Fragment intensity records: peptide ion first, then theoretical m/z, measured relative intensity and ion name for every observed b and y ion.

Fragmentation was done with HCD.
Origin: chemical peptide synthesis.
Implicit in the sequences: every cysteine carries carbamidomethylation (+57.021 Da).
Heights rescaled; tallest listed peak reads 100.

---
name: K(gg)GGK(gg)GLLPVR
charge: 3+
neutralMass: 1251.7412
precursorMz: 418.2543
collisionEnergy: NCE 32
mzs: [175.12, 186.12, 242.67, 274.19, 300.17, 357.19, 371.24, 448.79, 484.32, 597.41, 599.33, 654.43, 656.35, 769.43, 1010.61]
intensities: [15, 11, 2, 5, 5, 4, 100, 1, 28, 5, 4, 14, 3, 7, 1]
ann: ["y1", "y3++", "y4++", "y2", "b2", "b3", "y3", "y7++", "y4", "y5", "b4", "y6", "b5", "b6", "y9"]

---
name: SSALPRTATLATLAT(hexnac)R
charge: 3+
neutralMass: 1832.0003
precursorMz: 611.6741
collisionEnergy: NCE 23
mzs: [175.07, 175.12, 246.11, 359.19, 443.24, 499.79, 535.30, 585.83, 677.89, 737.91, 764.41, 784.43, 794.46, 829.98, 835.45, 885.48, 998.56, 1069.60]
intensities: [28, 3, 36, 36, 14, 20, 27, 14, 6, 100, 7, 5, 24, 50, 12, 20, 16, 5]
ann: ["b2", "y1", "b3", "b4", "b9++", "b10++", "b11++", "b12++", "b14++", "y12++", "y5", "b8", "y13++", "y14++", "y6", "b9", "b10", "b11"]

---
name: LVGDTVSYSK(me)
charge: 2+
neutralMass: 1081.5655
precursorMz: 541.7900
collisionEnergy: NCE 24
mzs: [213.16, 270.18, 385.21, 485.25, 486.26, 498.26, 597.32, 698.37, 813.40, 870.42, 969.49]
intensities: [32, 2, 3, 5, 1, 4, 3, 6, 4, 100, 9]
ann: ["b2", "b3", "b4", "y9++", "b5", "y4", "y5", "y6", "y7", "y8", "y9"]

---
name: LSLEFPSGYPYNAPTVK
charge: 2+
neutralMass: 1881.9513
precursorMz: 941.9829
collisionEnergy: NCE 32
mzs: [147.11, 201.12, 246.18, 314.21, 347.23, 443.25, 444.28, 515.32, 590.32, 629.36, 647.33, 720.86, 792.43, 889.48, 994.49, 1052.54, 1109.56, 1196.59, 1293.65, 1440.72, 1569.76]
intensities: [4, 33, 4, 7, 3, 22, 41, 14, 4, 11, 15, 11, 4, 78, 2, 9, 11, 16, 100, 15, 3]
ann: ["y1", "b2", "y2", "b3", "y3", "b4", "y4", "y5", "b5", "y6", "y12++", "y13++", "y7", "y8", "b9", "y9", "y10", "y11", "y12", "y13", "y14"]

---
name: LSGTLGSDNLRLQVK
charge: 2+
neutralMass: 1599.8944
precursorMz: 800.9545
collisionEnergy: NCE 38
mzs: [147.11, 201.12, 246.18, 258.14, 359.19, 374.24, 472.28, 487.32, 565.32, 621.86, 643.42, 700.90, 756.51, 870.55, 985.58, 1072.61, 1114.59, 1129.63, 1242.72, 1355.73, 1400.79, 1487.82]
intensities: [20, 26, 11, 9, 16, 4, 4, 7, 11, 8, 8, 4, 8, 33, 17, 26, 10, 100, 31, 7, 12, 7]
ann: ["y1", "b2", "y2", "b3", "b4", "y3", "b5", "y4", "y10++", "y11++", "y5", "y13++", "y6", "y7", "y8", "y9", "b11", "y10", "y11", "b13", "y13", "y14"]

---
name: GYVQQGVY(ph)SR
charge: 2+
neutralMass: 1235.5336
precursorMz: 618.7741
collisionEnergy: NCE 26
mzs: [175.12, 221.09, 262.15, 320.16, 331.14, 395.17, 448.22, 459.20, 505.18, 508.73, 576.28, 590.26, 604.25, 633.30, 661.27, 732.37, 789.33, 917.39, 1016.46]
intensities: [3, 44, 7, 29, 3, 4, 11, 27, 35, 28, 13, 2, 10, 3, 100, 4, 7, 7, 11]
ann: ["y1", "b2", "y2", "b3", "y5++", "y6++", "b4", "y7++", "y3", "y8++", "b5", "y9++", "y4", "b6", "y5", "b7", "y6", "y7", "y8"]